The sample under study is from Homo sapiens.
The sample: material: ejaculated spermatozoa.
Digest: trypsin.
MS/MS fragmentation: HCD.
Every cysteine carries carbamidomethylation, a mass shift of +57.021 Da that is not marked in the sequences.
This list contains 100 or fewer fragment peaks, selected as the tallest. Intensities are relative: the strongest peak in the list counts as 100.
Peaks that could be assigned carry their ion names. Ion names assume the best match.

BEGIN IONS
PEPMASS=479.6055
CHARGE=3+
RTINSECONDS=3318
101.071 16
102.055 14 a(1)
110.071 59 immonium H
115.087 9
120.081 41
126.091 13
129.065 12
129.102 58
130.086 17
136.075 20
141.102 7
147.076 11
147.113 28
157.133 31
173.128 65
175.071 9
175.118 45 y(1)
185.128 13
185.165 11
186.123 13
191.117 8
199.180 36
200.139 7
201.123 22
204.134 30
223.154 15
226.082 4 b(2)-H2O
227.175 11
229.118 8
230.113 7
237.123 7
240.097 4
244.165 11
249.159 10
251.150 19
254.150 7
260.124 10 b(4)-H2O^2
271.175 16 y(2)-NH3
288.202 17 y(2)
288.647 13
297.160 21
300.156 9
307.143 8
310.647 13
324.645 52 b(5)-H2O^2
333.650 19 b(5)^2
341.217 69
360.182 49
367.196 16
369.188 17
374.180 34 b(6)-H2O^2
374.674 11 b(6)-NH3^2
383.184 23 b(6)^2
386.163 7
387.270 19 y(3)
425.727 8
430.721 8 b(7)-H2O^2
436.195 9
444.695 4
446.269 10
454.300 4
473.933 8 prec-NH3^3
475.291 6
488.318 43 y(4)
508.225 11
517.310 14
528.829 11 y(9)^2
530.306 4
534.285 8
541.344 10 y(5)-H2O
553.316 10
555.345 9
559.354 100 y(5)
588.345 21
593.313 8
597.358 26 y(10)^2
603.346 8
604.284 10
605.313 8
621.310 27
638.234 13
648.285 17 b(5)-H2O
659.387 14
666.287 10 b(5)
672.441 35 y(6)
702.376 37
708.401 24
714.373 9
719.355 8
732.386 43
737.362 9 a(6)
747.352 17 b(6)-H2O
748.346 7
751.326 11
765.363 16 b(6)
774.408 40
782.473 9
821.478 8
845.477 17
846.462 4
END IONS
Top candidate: ENHREVIATVIR
Probability: 99%
Could also be: none
Elemental formula: C61H105N21O19; Calculated monoisotopic mass: 1435.7896 Da; Mass error: +3.6 ppm; Intensity explained: 34%; Source protein: Proteasome activator complex subunit 4 (PSME4, Q14997); Organism: Homo sapiens; Residues the ladder does not order: E1-N2, R4-E5